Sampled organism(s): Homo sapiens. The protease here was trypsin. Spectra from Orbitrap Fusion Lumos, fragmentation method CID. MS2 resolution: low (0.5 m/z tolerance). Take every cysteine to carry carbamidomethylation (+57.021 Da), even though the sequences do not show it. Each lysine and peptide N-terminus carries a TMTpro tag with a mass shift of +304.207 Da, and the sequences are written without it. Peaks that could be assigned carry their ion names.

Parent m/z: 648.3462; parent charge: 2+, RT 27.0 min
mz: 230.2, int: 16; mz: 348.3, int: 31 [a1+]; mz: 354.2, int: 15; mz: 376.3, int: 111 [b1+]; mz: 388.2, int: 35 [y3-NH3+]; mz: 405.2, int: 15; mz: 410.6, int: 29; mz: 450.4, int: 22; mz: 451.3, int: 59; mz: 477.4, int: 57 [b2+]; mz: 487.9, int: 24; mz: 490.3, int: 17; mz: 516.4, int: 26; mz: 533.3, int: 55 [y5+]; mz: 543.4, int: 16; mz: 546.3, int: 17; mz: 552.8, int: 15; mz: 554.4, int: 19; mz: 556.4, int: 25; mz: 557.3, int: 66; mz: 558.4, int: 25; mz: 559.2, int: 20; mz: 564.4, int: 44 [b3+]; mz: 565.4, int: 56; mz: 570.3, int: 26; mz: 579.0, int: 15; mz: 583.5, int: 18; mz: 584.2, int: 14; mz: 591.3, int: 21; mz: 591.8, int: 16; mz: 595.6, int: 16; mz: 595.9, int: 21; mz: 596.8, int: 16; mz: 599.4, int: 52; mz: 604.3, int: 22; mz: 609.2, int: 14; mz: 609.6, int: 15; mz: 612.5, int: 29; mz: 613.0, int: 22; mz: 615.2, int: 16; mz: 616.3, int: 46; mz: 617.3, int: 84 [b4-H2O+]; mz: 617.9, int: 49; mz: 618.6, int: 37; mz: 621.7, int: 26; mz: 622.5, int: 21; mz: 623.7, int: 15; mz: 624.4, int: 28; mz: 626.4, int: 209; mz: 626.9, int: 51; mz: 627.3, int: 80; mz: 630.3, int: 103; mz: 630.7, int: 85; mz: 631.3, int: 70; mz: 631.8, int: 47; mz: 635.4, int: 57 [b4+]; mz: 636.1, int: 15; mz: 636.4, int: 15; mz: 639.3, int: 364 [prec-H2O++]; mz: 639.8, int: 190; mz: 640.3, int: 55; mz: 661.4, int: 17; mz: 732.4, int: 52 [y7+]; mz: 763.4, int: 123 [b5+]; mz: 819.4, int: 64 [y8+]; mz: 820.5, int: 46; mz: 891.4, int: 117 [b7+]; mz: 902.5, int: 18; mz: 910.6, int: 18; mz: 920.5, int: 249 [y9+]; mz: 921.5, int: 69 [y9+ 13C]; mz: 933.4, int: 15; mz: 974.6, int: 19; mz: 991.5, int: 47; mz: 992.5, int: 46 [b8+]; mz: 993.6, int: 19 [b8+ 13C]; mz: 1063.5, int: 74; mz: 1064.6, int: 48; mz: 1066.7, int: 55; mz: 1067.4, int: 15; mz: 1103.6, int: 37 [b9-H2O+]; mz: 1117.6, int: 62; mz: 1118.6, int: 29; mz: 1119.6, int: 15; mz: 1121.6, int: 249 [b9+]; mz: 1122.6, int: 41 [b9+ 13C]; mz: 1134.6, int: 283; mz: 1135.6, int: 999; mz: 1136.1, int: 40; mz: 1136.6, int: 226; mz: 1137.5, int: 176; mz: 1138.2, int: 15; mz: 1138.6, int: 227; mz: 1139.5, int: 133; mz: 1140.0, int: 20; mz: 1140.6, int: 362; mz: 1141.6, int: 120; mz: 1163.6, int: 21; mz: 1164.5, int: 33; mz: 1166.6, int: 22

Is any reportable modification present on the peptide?
No modifications to list.

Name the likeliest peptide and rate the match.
{"ATSAQGATER": "firm"}

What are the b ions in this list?
b1, b2, b3, b4, b5, b7, b8 and b9.

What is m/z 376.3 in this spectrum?
The peak at m/z 376.3 comes from b1+, that is, the first residue (A), charge 1+.